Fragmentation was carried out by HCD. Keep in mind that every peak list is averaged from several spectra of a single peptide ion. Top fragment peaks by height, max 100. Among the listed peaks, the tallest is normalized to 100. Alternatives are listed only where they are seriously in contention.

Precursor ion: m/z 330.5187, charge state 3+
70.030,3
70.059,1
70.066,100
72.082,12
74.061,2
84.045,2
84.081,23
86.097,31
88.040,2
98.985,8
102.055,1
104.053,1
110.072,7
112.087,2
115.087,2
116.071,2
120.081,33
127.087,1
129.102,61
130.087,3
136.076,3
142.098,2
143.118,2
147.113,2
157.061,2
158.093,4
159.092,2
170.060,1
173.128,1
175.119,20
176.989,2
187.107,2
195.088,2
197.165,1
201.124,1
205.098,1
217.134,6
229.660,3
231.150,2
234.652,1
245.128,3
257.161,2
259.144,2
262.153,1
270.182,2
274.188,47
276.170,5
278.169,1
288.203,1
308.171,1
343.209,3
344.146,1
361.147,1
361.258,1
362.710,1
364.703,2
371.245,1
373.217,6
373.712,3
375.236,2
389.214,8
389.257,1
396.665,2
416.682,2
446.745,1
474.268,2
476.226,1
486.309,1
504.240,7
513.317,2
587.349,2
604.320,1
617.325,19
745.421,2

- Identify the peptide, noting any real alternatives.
  PFKLDDVR
Confidence: confident
Not ruled out: none in contention

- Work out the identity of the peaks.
  175.119: y1
274.188: y2
389.214: y3
504.240: y4
617.325: y5
745.421: y6
446.745: y7++
245.128: b2
486.309: b4
158.093: y1-NH3
257.161: y2-NH3
364.703: y6-NH3++
234.652: b4-H2O++
217.134: a2
276.170: int. FK
344.146: int. LDD
389.257: int. FKL
70.066: imm P
72.082: imm V
84.081: imm K-NH3
86.097: imm L/I
88.040: imm D
112.087: imm R-NH3
120.081: imm F

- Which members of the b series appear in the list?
  b2 and b4.